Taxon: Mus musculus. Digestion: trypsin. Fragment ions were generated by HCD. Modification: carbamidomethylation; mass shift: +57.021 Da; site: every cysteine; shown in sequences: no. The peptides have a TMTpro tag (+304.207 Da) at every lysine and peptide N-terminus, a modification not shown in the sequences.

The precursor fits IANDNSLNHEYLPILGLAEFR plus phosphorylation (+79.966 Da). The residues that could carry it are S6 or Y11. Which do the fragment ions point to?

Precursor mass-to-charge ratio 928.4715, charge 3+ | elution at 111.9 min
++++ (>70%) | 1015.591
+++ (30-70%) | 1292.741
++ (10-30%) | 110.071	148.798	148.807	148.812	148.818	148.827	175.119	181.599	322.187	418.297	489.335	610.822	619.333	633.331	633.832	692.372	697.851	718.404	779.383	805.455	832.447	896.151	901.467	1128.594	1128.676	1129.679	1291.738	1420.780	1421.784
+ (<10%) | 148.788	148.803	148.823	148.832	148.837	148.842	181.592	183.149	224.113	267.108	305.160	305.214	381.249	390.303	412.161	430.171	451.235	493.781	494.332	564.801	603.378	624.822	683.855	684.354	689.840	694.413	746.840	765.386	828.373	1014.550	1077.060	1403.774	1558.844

The site turns out to be S6: IANDNS(+79.97)LNHEYLPILGLAEFR. b10^2 at 746.840, y11 at 1291.738 and y12 at 1420.780 can be explained by S6 but not by Y11.

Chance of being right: 99%
Assignments: 175.12 -> y1 | 322.19 -> y2 | 692.37 -> y6 | 805.46 -> y7 | 1015.59 -> y9 | 1128.68 -> y10 | 1291.74 -> y11 | 1420.78 -> y12 | 418.30 -> b1 | 489.34 -> b2 | 603.38 -> b3 | 718.40 -> b4 | 832.45 -> b5 | 746.84 -> b10^2 | 828.37 -> b11^2 | 305.16 -> y2-17 | 901.47 -> b6-98 | 1014.55 -> b7-98 | 1128.59 -> b8-98 | 633.33 -> b9-98^2 | 697.85 -> b10-98^2 | 779.38 -> b11-98^2 | 390.30 -> a1 | 267.11 -> internal HE | 381.25 -> internal PILG | 412.16 -> internal HEY-18 | 430.17 -> internal HEY | 494.33 -> internal PILGL | 110.07 -> immonium H | 305.21 -> intact tag | 633.83 -> b9-98^2 iso1 | 1129.68 -> y10 iso1 | 1292.74 -> y11 iso1